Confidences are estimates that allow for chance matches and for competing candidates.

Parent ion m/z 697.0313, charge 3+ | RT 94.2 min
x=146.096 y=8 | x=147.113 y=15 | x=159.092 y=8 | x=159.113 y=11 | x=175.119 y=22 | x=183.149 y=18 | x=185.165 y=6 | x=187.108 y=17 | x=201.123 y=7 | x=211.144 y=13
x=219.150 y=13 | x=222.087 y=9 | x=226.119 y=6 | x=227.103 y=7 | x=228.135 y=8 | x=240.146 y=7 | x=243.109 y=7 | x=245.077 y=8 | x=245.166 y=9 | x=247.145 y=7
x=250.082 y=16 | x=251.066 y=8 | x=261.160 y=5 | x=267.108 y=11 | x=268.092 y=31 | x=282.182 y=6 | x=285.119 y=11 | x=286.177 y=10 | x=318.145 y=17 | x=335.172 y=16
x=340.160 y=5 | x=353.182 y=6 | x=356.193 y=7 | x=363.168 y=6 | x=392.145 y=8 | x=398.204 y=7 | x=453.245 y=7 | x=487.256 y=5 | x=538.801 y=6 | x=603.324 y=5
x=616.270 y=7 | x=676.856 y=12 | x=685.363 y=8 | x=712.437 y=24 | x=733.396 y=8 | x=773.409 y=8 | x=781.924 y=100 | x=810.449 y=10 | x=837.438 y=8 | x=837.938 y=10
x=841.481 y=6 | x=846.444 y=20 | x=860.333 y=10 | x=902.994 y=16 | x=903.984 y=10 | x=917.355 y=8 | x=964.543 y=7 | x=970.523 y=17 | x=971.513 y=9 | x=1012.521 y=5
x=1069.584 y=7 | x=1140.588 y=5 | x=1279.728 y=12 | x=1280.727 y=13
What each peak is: y1 +R 175.119 | y8 2+ 538.801 | y9 2+ +E 603.324 | y10 2+ +F 676.856 | y11 2+ +L 733.396 | y12 2+ +P 781.924 | y13 2+ +E 846.444 | y14 2+ +L 902.994 | b2 +(ac)-QN 285.119 | b3 +L 398.204 | y12-NH3 2+ 773.409 | y13-H2O 2+ 837.438 | y13-NH3 2+ 837.938 | b2-H2O 267.108 | b2-NH3 268.092 | int EPLF 487.256
Best match: (ac)-QNLEPLFEQYINNLRR
Chance of being right: 85%
Calculated mass: 2088.0752 Da
Precursor error: -1.5 ppm
Matched intensity: 38%
Bonds covered: 8 of 15
Order not fixed by the main ion series: Q1-N2, Q9-R15

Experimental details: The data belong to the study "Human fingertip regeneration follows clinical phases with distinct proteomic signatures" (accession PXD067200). Sample: Homo sapiens. Recorded for this sample: material: wound fluid; clinical group: fingertip amputation wound; treatment: silicone finger cap. Proteolytic enzyme: trypsin. The spectra were recorded on Q Exactive HF.